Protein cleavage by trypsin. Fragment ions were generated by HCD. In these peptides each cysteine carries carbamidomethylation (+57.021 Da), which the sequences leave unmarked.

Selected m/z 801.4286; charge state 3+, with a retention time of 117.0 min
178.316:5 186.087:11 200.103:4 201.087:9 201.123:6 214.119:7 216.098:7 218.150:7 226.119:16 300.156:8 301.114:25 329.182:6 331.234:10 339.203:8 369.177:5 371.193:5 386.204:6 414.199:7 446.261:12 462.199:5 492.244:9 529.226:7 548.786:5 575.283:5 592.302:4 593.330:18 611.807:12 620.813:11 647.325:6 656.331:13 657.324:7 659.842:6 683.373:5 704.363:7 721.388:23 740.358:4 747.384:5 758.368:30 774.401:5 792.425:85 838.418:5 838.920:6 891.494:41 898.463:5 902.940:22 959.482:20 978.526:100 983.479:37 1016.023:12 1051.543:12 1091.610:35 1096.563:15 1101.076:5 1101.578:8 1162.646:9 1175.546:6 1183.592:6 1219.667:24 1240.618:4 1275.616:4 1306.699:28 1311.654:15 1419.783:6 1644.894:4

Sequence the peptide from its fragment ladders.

Converting the precursor at m/z 801.4286 (3+) to neutral mass gives 2401.264 Da.

Stepping through the y ions from the C-terminus, beginning from water plus a proton (19.018):
y2 218.150: +199.132 = a gap that may be A + K (this step gives no order)
y3 331.234: +113.084 = L/I
y4 446.261: +115.027 = D
y5 593.330: +147.069 = F
y6 721.388: +128.058 = Q
y7 792.425: +71.037 = A
y8 891.494: +99.069 = V
y9 978.526: +87.032 = S
y10 1091.610: +113.084 = L/I
y11 1162.646: +71.036 = A
y12 1219.667: +57.021 = G
y13 1306.699: +87.032 = S
y14 1419.783: +113.084 = L/I
y16 1644.894: +225.111 = a gap that may be P + Q (this step gives no order)
The gap from the last y ion to the whole peptide (MH+) is 757.38, which corresponds to a gap of unknown composition

b series, N-terminal end first, starting from the mass of a proton (1.007):
b2 186.087: +185.080 = a gap that may be A + N, or G + Q (this step gives no order)
b3 301.114: +115.027 = D
b4 414.199: +113.085 = L/I
b5 529.226: +115.027 = D
b6 657.324: +128.098 = K
b7 758.368: +101.044 = T
b9 983.479: +225.111 = a gap that may be P + Q (this step gives no order)
b10 1096.563: +113.084 = L/I
b11 1183.592: +87.029 = S
b12 1240.618: +57.026 = G
b13 1311.654: +71.036 = A

Partial sequence: [185.080 Da]DLDKT[225.111 Da]LSGALSVAQFDL[199.132 Da]. Mass does not tell L from I, so L stands for either.

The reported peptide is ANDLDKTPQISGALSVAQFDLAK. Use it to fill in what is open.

185.080 = AN (calculated 185.080)
225.111 = PQ (calculated 225.111)
199.132 = AK (calculated 199.132)
The whole peptide comes to 2401.249 Da, against 2401.264 measured.

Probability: 90%
Annotation: [(186.09, "b2"), (200.10, "internal-AQ"), (201.12, "y2-NH3"), (216.10, "internal-SGA"), (218.15, "y2"), (226.12, "internal-PQ"), (300.16, "internal-DLA"), (301.11, "b3"), (329.18, "internal-QIS"), (331.23, "y3"), (339.20, "internal-PQI"), (386.20, "a4"), (414.20, "b4"), (446.26, "y4"), (462.20, "internal-AQFD"), (492.24, "b9^2"), (529.23, "b5"), (548.79, "b10^2"), (592.30, "b11^2"), (593.33, "y5"), (611.81, "b12-H2O^2"), (620.81, "b12^2"), (647.33, "b13-H2O^2"), (656.33, "b13^2"), (657.32, "b6"), (704.36, "y6-NH3"), (721.39, "y6"), (740.36, "b7-H2O"), (747.38, "b15-H2O^2"), (758.37, "b7"), (792.43, "y7"), (891.49, "y8"), (978.53, "y9"), (983.48, "b9"), (1091.61, "y10"), (1096.56, "b10"), (1162.65, "y11"), (1183.59, "b11"), (1219.67, "y12"), (1240.62, "b12"), (1306.70, "y13"), (1311.65, "b13"), (1419.78, "y14"), (1644.89, "y16")]